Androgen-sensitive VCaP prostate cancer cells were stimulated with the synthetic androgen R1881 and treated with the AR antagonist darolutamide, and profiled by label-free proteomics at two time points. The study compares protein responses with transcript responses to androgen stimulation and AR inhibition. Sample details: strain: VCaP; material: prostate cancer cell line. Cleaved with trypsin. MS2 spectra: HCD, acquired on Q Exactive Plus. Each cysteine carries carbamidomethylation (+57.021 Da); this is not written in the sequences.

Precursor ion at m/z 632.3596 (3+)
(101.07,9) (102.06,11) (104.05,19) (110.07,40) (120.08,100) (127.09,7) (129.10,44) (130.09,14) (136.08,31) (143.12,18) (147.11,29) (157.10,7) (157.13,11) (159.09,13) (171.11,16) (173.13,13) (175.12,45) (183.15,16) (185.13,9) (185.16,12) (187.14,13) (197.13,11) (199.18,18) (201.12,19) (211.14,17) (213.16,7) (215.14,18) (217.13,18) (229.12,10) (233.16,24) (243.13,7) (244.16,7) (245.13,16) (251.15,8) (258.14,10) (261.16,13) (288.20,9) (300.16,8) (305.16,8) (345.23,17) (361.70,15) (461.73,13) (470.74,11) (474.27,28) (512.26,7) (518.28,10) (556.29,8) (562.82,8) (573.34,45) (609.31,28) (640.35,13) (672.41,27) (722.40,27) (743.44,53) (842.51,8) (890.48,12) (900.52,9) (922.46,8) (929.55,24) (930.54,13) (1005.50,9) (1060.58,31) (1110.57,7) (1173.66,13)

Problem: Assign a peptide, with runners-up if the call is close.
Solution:
- IPFVQHLMSVAVVEAVR: very strong

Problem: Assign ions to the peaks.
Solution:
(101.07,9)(immonium Q) (102.06,11)(immonium E) (104.05,19)(immonium M) (110.07,40)(immonium H) (120.08,100)(immonium F) (127.09,7)(unknown) (129.10,44)(unknown) (130.09,14)(unknown) (136.08,31)(unknown) (143.12,18)(VA-CO internal) (147.11,29)(unknown) (157.10,7)(unknown) (157.13,11)(unknown) (159.09,13)(unknown) (171.11,16)(VA internal) (173.13,13)(unknown) (175.12,45)(y1) (183.15,16)(a2) (185.13,9)(unknown) (185.16,12)(unknown) (187.14,13)(unknown) (197.13,11)(unknown) (199.18,18)(unknown) (201.12,19)(VE-CO internal) (211.14,17)(b2) (213.16,7)(unknown) (215.14,18)(unknown) (217.13,18)(PF-CO internal) (229.12,10)(VE internal) (233.16,24)(unknown) (243.13,7)(unknown) (244.16,7)(unknown) (245.13,16)(PF internal) (251.15,8)(HL internal) (258.14,10)(SVA internal) (261.16,13)(unknown) (288.20,9)(unknown) (300.16,8)(VEA internal) (305.16,8)(unknown) (345.23,17)(y3) (361.70,15)(b6(2+)) (461.73,13)(unknown) (470.74,11)(unknown) (474.27,28)(y4) (512.26,7)(FVQH internal) (518.28,10)(b9-H2O(2+)) (556.29,8)(unknown) (562.82,8)(unknown) (573.34,45)(y5) (609.31,28)(PFVQH internal) (640.35,13)(unknown) (672.41,27)(y6) (722.40,27)(b6) (743.44,53)(y7) (842.51,8)(y8) (890.48,12)(unknown) (900.52,9)(unknown) (922.46,8)(unknown) (929.55,24)(y9) (930.54,13)(unknown) (1005.50,9)(unknown) (1060.58,31)(y10) (1110.57,7)(unknown) (1173.66,13)(y11)